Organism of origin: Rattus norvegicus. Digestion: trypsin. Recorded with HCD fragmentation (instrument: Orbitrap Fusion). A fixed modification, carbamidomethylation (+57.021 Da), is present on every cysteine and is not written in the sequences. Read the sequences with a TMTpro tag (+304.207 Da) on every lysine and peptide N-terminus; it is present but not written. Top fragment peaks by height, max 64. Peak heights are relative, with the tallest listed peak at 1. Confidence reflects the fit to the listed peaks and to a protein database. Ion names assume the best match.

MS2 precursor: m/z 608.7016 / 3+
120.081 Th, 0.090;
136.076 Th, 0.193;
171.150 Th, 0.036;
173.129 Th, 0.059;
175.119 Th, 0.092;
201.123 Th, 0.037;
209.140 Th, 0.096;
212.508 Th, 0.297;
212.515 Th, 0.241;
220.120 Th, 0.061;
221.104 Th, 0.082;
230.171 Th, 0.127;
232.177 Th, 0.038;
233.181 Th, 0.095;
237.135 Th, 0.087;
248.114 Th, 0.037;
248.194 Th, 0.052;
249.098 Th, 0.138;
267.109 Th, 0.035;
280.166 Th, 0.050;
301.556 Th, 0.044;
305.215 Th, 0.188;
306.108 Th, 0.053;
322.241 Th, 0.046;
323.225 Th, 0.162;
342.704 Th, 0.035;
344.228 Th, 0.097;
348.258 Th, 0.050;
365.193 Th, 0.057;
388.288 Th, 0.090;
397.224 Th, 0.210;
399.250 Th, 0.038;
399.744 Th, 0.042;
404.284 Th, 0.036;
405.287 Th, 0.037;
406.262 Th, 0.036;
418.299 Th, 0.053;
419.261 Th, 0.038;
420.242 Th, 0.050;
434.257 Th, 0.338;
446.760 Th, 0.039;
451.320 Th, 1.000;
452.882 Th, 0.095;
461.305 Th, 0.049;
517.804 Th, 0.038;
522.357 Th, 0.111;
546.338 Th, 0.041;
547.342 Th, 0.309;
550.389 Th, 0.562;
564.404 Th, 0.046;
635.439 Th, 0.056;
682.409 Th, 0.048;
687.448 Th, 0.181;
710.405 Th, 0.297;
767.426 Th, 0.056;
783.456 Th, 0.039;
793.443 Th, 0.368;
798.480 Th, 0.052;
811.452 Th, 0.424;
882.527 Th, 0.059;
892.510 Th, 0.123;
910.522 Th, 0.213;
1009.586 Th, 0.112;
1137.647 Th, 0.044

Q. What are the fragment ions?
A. 451.320: y1 +K | 550.389: y2 +V | 687.448: y3 +H | 344.228: y3^2+ | 434.257: b1 +E | 547.342: b2 +L | 710.405: b3 +Y | 811.452: b4 +T | 910.522: b5 +V | 1009.586: b6 +V | 1137.647: b7 +Q | 798.480: y4-17 | 399.744: y4-17^2+ | 793.443: b4-18 | 892.510: b5-18 | 406.262: a1 | 682.409: a3 | 783.456: a4 | 882.527: a5 | 173.129: int TV-28 | 201.123: int TV | 209.140: int HV-28 | 237.135: int HV | 365.193: int VQH | 136.076: imm(Y) | 305.215: intact tag

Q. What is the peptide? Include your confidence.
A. ELYTVVQHVK - 0.99

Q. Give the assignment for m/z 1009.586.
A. For m/z 1009.586, the assignment is b6: the first 6 residues (ELYTVV), charge 1+.